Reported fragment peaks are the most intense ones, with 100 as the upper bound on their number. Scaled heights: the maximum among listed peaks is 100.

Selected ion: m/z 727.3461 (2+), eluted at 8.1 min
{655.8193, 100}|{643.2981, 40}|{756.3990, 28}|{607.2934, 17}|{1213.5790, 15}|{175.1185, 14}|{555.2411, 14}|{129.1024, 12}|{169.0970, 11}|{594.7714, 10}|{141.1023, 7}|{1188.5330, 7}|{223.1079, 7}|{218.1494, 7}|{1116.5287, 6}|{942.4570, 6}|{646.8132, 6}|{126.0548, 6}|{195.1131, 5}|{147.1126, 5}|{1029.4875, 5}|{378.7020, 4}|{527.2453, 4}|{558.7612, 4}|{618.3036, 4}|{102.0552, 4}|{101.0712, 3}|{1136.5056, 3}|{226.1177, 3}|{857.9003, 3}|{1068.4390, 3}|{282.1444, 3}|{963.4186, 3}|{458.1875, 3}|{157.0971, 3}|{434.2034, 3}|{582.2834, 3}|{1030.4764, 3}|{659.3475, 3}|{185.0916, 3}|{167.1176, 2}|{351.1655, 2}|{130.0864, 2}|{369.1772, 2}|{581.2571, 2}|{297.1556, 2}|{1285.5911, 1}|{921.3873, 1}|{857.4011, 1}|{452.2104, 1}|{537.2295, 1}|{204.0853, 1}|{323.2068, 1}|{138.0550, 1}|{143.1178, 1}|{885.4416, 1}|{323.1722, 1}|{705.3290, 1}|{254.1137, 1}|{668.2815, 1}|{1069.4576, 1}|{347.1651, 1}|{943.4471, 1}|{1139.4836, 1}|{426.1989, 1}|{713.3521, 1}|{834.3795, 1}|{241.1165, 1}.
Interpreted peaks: y13++ 655.8193, y7 756.3990, y12++ 607.2934, y12 1213.5790, y1 175.1185, int(PPSSGE) 555.2411, b2-H2O 223.1079, y11 1116.5287, y9 942.4570, y13-H2O++ 646.8132, int(PP) 195.1131, y10 1029.4875, y7++ 378.7020, y11++ 558.7612, imm(E) 102.0552, int(PPS) 282.1444, int(PSSGE) 458.1875, int(PS-CO) 157.0971, y4 434.2034, int(PPKSGD) 582.2834, y6 659.3475, int(PS) 185.0916, int(PP-CO) 167.1176, int(PPSS) 369.1772, int(PPK) 323.2068, y8 885.4416, y3 347.1651, int(PPSSG) 426.1989, b2 241.1165
Candidate: (ac)-TPPSSGEPPKSGDR
Estimated confidence: near certain
Molecular formula: C60H96N18O24
Calculated mass: 1452.6845 Da
Intensity explained: 62%
Cleavages seen: 11 of 13
Protein: Microtubule-associated protein tau (MAPT, P10636)
Organism: Homo sapiens
Likely also present: PAPPQEESPSSEAK [z=2] - y1 147.1126, b2 169.0970, y2 218.1494, y6 618.3036, y8 834.3795, y9 963.4186, y11 1188.5330, y12 1285.5911

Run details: Source organism: Homo sapiens. Recorded for this sample: run type: fraction series; material: post-mortem brain tissue; clinical group: dementia; fraction: ERLIC fraction 11. The digesting enzyme was trypsin. MS/MS fragmentation: HCD.